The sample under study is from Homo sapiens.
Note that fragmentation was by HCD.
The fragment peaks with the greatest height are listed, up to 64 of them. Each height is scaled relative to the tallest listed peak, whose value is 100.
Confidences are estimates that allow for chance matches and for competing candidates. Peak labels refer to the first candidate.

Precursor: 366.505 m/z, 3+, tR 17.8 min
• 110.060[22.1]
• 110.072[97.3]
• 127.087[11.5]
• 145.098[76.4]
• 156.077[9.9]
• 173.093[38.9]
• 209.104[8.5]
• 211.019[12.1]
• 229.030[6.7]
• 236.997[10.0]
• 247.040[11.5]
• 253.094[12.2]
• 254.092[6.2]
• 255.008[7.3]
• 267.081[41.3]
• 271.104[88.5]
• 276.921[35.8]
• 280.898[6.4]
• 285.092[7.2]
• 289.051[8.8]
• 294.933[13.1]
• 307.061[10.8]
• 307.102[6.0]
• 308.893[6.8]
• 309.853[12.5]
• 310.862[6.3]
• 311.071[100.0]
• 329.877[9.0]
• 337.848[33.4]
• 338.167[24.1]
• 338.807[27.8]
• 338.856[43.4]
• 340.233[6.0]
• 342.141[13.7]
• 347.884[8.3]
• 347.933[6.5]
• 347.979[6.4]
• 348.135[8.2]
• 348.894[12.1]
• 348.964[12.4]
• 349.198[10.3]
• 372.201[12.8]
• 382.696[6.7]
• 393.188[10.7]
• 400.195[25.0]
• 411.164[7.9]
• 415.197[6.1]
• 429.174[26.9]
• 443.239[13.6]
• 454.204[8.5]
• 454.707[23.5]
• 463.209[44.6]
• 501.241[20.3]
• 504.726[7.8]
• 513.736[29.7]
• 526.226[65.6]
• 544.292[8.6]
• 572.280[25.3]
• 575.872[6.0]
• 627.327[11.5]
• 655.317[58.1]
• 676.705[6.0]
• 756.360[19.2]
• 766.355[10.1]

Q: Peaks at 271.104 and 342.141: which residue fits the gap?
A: Peak-to-peak difference 71.037; matches alanine (A), residue mass 71.037.

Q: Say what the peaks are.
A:
* 271.104 = y2 +HD
* 342.141 = y3 +A
* 429.174 = y4 +S
* 526.226 = y5 +P
* 463.209 = y8++ +NRE
* 513.736 = y9++ +T
* 173.093 = b2 +AT
* 443.239 = b4 +NR
* 572.280 = b5 +E
* 756.360 = b7 +PS
* 253.094 = y2-H2O
* 411.164 = y4-H2O
* 454.204 = y8-H2O++
* 504.726 = y9-H2O++
* 145.098 = a2
* 209.104 = internal AH
* 372.201 = internal TNR
* 393.188 = internal PSAH
* 400.195 = internal NRE
* 501.241 = internal TNRE
* 110.072 = imm(H)

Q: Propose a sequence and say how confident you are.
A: ATNREPSAHD (confidence 0.99)

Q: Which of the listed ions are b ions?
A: b2, b4, b5 and b7.

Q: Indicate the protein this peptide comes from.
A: DNA-dependent metalloprotease SPRTN (SPRTN, Q9H040), residues 186 to 195.

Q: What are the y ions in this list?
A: y2, y3, y4, y5, y8 and y9.